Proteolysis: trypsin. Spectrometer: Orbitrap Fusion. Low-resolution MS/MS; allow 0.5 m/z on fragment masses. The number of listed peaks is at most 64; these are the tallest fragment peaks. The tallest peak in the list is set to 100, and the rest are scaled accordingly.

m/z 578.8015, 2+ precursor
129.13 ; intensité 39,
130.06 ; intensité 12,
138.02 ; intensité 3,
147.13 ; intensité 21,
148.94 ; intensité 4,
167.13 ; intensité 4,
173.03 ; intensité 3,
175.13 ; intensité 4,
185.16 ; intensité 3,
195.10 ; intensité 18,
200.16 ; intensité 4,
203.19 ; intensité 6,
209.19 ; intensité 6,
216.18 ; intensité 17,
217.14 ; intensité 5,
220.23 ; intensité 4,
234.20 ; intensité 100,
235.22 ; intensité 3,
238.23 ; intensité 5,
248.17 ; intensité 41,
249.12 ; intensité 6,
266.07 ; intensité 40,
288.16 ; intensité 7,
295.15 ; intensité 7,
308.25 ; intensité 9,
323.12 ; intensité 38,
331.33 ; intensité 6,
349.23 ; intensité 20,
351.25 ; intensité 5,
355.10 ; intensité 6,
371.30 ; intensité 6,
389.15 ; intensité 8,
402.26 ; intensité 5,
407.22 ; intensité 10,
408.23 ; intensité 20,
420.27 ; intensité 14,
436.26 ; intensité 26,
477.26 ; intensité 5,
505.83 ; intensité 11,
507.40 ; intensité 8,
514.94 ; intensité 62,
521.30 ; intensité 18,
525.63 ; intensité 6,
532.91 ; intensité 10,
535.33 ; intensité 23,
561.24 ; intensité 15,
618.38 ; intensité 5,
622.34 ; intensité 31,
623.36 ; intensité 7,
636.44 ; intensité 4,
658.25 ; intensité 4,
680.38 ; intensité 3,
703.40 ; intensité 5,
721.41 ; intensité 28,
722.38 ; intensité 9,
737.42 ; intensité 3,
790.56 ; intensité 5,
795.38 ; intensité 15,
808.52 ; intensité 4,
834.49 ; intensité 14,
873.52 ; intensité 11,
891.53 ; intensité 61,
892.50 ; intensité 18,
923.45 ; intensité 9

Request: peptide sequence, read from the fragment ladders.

From precursor m/z 578.8015 and charge 2+, the neutral mass comes to 1155.588 Da.

y ladder, starting at 19.018 for water plus a proton, read from the C-terminus:
y1 147.13: +128.11 = K/Q
y2 234.20: +87.07 = S
y3 349.23: +115.03 = D
y4 420.27: +71.04 = A
y5 521.30: +101.03 = T
y6 622.34: +101.04 = T
y7 721.41: +99.07 = V
y8 834.49: +113.08 = L/I
y9 891.53: +57.04 = G
MH+ exceeds the last y ion by 265.07, corresponding to possibly H + K/Q

b-ion ladder, read starting at the N-terminus, from a single proton (1.007):
b 129.13: +128.12 = possibly K/Q, or A + G
b 266.07: +136.94 = H
b 323.12: +57.05 = G
b 436.26: +113.14 = L/I
b 535.33: +99.07 = V
b 636.44: +101.11 = T
b 737.42: +100.98 = T
b 808.52: +71.10 = A
b 923.45: +114.93 = D
MH+ less water exceeds the last b ion by 215.14, corresponding to possibly K/Q + S, or N + T

These steps get as far as [128.12]HGLVTTADS(K/Q), leaving the gaps open. Mass does not tell L from I, so L stands for either.

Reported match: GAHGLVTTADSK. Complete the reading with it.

- GA: calculated 128.059, observed 128.12
Whole peptide: calculated 1155.588 Da, measured 1155.588.

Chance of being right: 0.99
Peak labels: 129.13 b2, 147.13 y1, 216.18 y2-H2O, 234.20 y2, 238.23 a3, 248.17 b3-H2O, 266.07 b3, 295.15 a4, 323.12 b4, 349.23 y3, 402.26 y4-H2O, 408.23 a5, 420.27 y4, 436.26 b5, 505.83 b11 2+ or y10-H2O 2+, 514.94 y10 2+, 521.30 y5, 535.33 b6, 618.38 b7-H2O, 622.34 y6, 623.36 y6 iso1, 636.44 b7, 703.40 y7-H2O, 721.41 y7, 722.38 y7 iso1, 737.42 b8, 790.56 b9-H2O, 808.52 b9, 834.49 y8, 873.52 y9-H2O, 891.53 y9, 892.50 y9 iso1, 923.45 b10